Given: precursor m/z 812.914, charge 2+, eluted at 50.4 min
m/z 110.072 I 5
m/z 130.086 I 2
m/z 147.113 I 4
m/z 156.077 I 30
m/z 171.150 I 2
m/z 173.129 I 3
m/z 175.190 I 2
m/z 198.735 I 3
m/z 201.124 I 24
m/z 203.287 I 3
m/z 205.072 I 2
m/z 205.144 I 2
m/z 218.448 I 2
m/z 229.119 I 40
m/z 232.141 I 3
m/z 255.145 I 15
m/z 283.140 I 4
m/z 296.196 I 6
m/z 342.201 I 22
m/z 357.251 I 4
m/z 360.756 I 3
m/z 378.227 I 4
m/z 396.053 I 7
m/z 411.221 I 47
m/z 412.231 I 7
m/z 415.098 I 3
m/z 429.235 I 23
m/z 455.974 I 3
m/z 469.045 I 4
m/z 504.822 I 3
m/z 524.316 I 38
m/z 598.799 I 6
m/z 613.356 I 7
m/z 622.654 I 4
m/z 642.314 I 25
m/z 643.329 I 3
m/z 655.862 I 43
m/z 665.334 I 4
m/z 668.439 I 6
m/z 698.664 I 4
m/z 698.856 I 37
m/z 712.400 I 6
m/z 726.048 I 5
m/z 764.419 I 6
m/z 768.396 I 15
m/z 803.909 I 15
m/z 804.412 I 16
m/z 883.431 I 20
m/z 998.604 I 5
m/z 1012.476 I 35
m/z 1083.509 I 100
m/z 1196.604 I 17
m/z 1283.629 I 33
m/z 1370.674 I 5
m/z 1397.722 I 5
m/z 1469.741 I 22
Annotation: [(1083.51, "y9"), (411.22, "b4-18"), (229.12, "b2"), (524.32, "b5-18"), (698.86, "y12^2"), (1012.48, "y8"), (1283.63, "y11"), (156.08, "y1"), (642.31, "y11^2"), (201.12, "a2"), (429.24, "b4"), (342.20, "b3"), (1469.74, "b13"), (883.43, "y7"), (1196.60, "y10"), (804.41, "prec-17^2"), (255.15, "y2"), (768.40, "y6"), (803.91, "prec-18^2"), (613.36, "b6"), (598.80, "y10^2"), (1370.67, "b12"), (110.07, "immonium H")]
Possible identities: {"DIISIAEDEDLRVH": "99%"}
PTMs: none | Molecular formula: C69H113N19O26 | Theoretical neutral mass: 1623.8104 Da | From protein: X-ray repair cross-complementing protein 6 (XRCC6, P12956) | Residues: 219-232 | Organism: Homo sapiens | Residues whose order the peaks leave open: D1-I2, E9-R12

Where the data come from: Organism(s): Homo sapiens. For these spectra the fragmentation method was HCD.